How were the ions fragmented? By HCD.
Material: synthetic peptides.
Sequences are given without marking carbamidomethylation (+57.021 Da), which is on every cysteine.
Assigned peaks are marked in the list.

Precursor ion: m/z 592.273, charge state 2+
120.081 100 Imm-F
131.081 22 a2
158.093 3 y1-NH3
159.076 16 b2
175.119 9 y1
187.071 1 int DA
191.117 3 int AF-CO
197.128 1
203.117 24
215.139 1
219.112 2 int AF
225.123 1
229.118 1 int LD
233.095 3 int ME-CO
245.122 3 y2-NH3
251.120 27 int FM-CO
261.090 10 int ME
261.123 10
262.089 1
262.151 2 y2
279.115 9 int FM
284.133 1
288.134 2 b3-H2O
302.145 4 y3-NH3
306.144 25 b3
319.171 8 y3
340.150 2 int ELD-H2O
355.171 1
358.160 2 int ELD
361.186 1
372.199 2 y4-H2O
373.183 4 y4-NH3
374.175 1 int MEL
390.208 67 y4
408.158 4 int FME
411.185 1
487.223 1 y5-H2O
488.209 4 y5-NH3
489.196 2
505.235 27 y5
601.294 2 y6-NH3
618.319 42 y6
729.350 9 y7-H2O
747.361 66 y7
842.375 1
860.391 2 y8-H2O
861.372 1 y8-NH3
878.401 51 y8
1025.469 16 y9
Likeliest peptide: SAFMELDAGSR
Conf.: near certain, 99%
Modified residues: none | Monoisotopic mass: 1182.5339 Da | Explained intensity: 92% | Bonds covered: 9 of 10 | Residues the ladder does not order: S1-A2